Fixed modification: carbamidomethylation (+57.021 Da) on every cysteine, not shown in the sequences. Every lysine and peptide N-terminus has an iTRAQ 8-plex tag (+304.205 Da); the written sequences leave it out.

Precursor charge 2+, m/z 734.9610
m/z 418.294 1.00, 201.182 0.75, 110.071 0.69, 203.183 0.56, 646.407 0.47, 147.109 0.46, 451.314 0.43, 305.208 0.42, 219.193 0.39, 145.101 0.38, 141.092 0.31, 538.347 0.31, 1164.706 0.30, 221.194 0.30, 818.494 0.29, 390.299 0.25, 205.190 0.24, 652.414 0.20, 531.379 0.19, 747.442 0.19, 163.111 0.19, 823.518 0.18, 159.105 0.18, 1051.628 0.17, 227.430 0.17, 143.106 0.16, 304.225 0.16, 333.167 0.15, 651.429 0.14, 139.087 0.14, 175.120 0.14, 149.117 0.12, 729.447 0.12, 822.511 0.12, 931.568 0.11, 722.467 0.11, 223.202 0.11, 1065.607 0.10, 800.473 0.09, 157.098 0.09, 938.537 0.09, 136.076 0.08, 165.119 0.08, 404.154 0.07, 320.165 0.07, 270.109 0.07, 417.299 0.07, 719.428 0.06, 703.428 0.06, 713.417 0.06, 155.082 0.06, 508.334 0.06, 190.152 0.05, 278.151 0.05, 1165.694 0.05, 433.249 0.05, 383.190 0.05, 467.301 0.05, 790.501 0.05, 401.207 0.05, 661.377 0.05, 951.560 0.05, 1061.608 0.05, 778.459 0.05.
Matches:
#1 ILDTALSK (0.99)
Mods: only the fixed ones; Calculated monoisotopic mass: 1467.9122 Da; Error: -3.2 ppm; Matched intensity: 37%; Bond coverage: 7 of 7
Fragment annotation:
305.208 whole tag
390.299 a1
418.294 b1
451.314 y1
531.379 b2
538.347 y2
646.407 b3
651.429 y3
722.467 y4
729.447 b4-H2O
747.442 b4
800.473 b5-H2O
818.494 b5
823.518 y5
931.568 b6
938.537 y6
1051.628 y7

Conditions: Biological source: Capra hircus. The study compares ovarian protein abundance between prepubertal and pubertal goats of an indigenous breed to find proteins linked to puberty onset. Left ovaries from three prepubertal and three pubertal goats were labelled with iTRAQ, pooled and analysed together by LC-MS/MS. The sample: strain: Anhui white goat; material: ovary; itraq mix: prepubertal and pubertal ovaries. Proteins were subjected to digestion with trypsin. Tandem mass spectra were obtained on Q Exactive HF.